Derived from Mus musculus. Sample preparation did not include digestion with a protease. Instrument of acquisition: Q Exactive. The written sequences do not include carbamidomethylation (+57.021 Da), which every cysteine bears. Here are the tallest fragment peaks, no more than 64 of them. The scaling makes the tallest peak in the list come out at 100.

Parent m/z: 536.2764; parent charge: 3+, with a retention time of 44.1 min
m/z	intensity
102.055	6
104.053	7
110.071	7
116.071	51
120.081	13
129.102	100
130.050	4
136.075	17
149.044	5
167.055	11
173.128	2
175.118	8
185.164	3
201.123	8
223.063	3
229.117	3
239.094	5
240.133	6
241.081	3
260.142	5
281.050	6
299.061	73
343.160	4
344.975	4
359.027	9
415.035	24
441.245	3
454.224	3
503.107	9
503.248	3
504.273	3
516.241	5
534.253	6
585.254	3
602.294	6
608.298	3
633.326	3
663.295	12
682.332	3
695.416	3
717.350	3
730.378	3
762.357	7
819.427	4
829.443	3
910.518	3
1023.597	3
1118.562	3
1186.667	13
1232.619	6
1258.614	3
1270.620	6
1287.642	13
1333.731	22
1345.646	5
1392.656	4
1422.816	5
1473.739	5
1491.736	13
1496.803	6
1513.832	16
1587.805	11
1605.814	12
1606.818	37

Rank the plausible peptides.
[Acetyl]-SEKFEVKDLNMKP, 0.99

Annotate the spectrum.
a1 102.055
imm M 104.053
y1 116.071
imm F 120.081
b1 130.050
b2-18 241.081
int. DLN 343.160
b8^2 503.248
b4-18 516.241
b4 534.253
y10-17^2 602.294
b10-17^2 608.298
b5 663.295
b11^2 682.332
y6 717.350
y12-18^2 730.378
b6 762.357
b9 1118.562
b10 1232.619
b11-18 1345.646
b12-18 1473.739
b12 1491.736

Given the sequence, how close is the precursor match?
The deviation from the calculated m/z of 536.2764 is +0.1 ppm.

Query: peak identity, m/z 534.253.
The annotation at m/z 534.253 is b4, which stands for the first 4 residues (SEKF), charge 1+.